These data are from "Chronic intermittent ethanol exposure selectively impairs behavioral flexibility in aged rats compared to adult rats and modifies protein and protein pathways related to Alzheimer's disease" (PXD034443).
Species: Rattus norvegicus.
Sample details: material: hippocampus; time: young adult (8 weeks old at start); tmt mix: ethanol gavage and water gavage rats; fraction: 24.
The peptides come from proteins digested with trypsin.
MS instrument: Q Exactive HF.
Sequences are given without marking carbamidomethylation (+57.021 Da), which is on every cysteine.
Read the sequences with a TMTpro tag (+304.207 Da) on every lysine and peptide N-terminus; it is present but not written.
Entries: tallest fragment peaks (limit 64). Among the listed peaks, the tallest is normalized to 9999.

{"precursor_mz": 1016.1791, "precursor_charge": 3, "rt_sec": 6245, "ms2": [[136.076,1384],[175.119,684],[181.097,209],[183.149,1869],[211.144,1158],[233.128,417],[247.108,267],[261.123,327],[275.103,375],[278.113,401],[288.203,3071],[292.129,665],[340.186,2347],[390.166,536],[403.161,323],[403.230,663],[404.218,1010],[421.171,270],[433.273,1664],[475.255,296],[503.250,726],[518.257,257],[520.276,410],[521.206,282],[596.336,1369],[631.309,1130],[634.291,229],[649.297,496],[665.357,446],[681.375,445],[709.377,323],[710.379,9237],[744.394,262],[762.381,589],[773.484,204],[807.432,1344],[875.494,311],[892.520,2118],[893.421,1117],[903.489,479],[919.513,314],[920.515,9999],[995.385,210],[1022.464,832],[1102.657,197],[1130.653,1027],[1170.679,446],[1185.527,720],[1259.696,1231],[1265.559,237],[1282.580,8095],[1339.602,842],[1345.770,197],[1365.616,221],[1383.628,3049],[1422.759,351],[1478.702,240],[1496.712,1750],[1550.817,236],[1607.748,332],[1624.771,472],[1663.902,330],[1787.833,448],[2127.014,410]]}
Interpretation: QYNPLPIEYQLTPYEMLMDDIR (confidence 99%)
Mass error: +0.1 ppm
Share of listed intensity explained: 92%
Bonds covered: 20 of 21
Measured neutral mass: 3045.515 Da
Order not fixed by the main ion series: P6-I7
Interpreted peaks: immonium Y (136.076), y1 (175.119), PL-CO internal (183.149), PL internal (211.144), PY-CO internal (233.128), PY internal (261.123), YN internal (278.113), y2 (288.203), YQ internal (292.129), PIE internal (340.186), PYE internal (390.166), EYQ-H2O internal (403.161), y3 (403.230), EYQ internal (421.171), b1 (433.273), LTPY internal (475.255), PIEY internal (503.250), y4 (518.257), PYEM internal (521.206), b2 (596.336), PIEYQ internal (631.309), PYEML internal (634.291), y5 (649.297), b3 (710.379), PIEYQL internal (744.394), y6 (762.381), b4 (807.432), a5 (892.520), y7 (893.421), b5-NH3 (903.489), b5 (920.515), y8 (1022.464), a7 (1102.657), b7 (1130.653), y9 (1185.527), b8 (1259.696), y10-NH3 (1265.559), y10 (1282.580), y11-H2O (1365.616), y11 (1383.628), b9 (1422.759), y12-H2O (1478.702), y12 (1496.712), b10 (1550.817), y13-NH3 (1607.748), y13 (1624.771), b11 (1663.902), y14 (1787.833), y17 (2127.014)